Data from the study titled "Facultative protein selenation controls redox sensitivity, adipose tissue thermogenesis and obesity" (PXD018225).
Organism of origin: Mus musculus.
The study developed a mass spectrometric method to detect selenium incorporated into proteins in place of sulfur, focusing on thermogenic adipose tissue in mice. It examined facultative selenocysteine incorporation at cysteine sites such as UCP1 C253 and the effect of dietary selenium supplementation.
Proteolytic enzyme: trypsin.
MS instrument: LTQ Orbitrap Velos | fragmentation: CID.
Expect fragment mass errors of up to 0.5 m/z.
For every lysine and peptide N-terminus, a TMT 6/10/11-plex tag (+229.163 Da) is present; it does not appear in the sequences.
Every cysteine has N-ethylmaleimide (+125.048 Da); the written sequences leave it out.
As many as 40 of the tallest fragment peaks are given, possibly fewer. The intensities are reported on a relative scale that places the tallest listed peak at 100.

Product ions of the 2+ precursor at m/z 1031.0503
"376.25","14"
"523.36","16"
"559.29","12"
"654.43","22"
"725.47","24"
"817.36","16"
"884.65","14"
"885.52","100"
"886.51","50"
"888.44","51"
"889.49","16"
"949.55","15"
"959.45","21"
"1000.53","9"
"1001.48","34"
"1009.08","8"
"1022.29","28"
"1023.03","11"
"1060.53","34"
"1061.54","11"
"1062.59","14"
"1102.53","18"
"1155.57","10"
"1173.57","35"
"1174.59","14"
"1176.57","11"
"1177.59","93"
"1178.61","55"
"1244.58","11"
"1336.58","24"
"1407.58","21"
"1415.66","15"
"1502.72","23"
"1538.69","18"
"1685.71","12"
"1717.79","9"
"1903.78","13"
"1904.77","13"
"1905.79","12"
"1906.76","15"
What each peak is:
| m/z | ion |
|---|---|
| 376.25 | y(1) +K |
| 523.36 | y(2) +F |
| 654.43 | y(3) +M |
| 725.47 | y(4) +A |
| 959.45 | y(6) +AY |
| 1060.53 | y(7) +T |
| 1173.57 | y(8) +L |
| 1244.58 | y(9) +A |
| 1415.66 | y(11) +GN |
| 1502.72 | y(12) +S |
| 1717.79 | y(14) +SQ |
| 559.29 | b(3) +NSQ |
| 817.36 | b(6) +SGN |
| 1001.48 | b(8) +AL |
| 1102.53 | b(9) +T |
| 1336.58 | b(11) +AY |
| 1407.58 | b(12) +A |
| 1538.69 | b(13) +M |
| 1685.71 | b(14) +F |
| 888.44 | y(5) or b(7) |
| 1155.57 | b(10)-18 or y(8)-18 |
| 1022.29 | precursor-18^2 |
| 1023.03 | precursor-17^2 |
| 1061.54 | y(7) 13C |
| 1174.59 | y(8) 13C |
Plausible peptides:
1. NSQSGNALTAYAMFK - almost certain, 99%
Mods: only the fixed ones
Elemental formula: C85[13C]8H147N21[15N]2O27S
Precursor error: +4.6 ppm
Intensity explained: 53%
Backbone bonds with an ion: 11 of 14
Source protein: Protein FAM210A (Fam210a, Q8BGY7)
Position in protein: 182-196
Order not shown by the fragments: S2-Q3, G5-N6, A10-Y11